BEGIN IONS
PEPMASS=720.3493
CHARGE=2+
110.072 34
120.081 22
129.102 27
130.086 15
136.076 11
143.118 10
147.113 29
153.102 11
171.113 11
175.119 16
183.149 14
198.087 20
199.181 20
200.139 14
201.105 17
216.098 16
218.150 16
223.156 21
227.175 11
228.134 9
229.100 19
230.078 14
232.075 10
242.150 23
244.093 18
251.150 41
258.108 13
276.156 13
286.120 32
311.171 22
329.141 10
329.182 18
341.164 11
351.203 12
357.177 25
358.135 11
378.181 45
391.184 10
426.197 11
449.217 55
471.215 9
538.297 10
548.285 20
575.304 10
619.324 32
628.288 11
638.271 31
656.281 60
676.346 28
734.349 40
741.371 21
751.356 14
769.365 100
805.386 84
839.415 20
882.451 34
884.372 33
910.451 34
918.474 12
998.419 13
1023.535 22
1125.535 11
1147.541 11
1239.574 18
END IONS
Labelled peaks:
y1+ +K 147.113
y2+ +E 276.156
y3+ +D 391.184
y5+ +AL 575.304
y6+ +T 676.346
y7+ +Y 839.415
y8+ +A 910.451
y9+ +L 1023.535
b3+ +MGP 286.120
y1-H2O+ 129.102
y1-NH3+ 130.086
immonium Y 136.076
Ranked matches:
* MGPMLAYTALDEK [99%]
Modified residues: none; Elemental formula: C63H102N14O20S2; Theoretical neutral mass: 1438.6836 Da; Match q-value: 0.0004; Measured neutral mass: 1438.684 Da; Residues whose order the peaks leave open: M1-P3, A9-L10

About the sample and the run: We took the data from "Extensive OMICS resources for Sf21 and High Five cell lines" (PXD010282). The study's record names Spodoptera frugiperda and Trichoplusia ni. For digestion, trypsin was used. Charge deconvolution was applied to those fragments whose charge was readable.